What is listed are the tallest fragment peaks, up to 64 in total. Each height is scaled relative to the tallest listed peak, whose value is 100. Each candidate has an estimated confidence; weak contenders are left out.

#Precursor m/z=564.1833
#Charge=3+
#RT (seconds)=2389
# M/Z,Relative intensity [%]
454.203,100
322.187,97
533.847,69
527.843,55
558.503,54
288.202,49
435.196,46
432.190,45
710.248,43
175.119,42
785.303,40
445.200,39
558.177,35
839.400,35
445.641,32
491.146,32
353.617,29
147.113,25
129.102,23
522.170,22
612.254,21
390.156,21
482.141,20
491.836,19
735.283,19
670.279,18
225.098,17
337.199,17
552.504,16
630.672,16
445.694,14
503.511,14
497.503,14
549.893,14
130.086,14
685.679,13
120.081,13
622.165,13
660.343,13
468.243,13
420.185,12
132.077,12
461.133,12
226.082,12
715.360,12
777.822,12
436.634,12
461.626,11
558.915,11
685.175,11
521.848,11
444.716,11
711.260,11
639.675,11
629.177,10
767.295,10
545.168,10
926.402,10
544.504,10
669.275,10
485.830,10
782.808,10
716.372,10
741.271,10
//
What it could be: {"RYDC[Carbamidomethyl]DC[Carbamidomethyl]DC[Carbamidomethyl]ADFR with a calcium ion in place of two protons (+37.947 Da) (unlocalised)": "weak"}
Observed mass: 1689.528 Da
Annotation: 120.081 [imm(F)], 175.119 [y(1)], 322.187 [y(2)], 353.617 [y(5)++], 435.196 [b(3)], 482.141 [y(7)-H2O++], 491.146 [y(7)++], 558.177 [prec-H2O+++], 558.503 [prec-NH3+++], 685.175 [b(10)++], 685.679 [b(10)++ isotope], 710.248 [b(5)]

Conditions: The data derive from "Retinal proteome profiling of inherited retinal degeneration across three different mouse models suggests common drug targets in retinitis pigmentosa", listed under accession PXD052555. The sample was obtained from Mus musculus. Sample conditions: material: retina; genotype: Pde6b rd10 homozygous; health: retinitis pigmentosa model; time: postnatal day 38; setting: dark rearing to postnatal day 28, then cyclic light rearing for 9 days; sex: female. Digestion was done with trypsin. Measured on Q Exactive (HCD).